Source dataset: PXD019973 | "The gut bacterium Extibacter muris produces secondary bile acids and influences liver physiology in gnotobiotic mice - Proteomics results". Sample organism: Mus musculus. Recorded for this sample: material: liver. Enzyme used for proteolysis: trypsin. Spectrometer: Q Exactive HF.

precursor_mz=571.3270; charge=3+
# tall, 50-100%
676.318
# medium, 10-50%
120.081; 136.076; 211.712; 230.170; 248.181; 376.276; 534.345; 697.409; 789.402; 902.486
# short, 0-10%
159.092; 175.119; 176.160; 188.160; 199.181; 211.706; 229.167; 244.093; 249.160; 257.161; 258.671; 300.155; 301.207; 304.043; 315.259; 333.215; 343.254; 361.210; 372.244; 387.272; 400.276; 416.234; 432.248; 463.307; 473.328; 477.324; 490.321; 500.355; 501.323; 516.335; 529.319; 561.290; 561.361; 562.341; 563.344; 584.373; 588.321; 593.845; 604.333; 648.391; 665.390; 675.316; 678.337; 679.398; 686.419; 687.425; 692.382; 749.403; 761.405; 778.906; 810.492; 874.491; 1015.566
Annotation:
676.318	b4
789.402	b5
136.076	immonium Y
230.170	tag ion
534.345	y3
376.276	y1
697.409	y4
902.486	b6
477.324	y2
516.335	y3-H2O
761.405	a5
432.248	b2
561.290	b3
679.398	y4-H2O
810.492	y5
361.210	b1
333.215	a1
874.491	a6
258.671	y3-H2O++
1015.566	b7
What it could be:
  (tmt)-MAEDLILYGTK(tmt): 0.99
Modifications: a TMT 6/10/11-plex tag on the N-terminus and a TMT 6/10/11-plex tag on K11
Precursor error: -2.3 ppm
Matched intensity: 68%
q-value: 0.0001
Protein: Argininosuccinate lyase (Asl, Q91YI0)
Position in protein: 256-266
Neutral mass: 1710.959 Da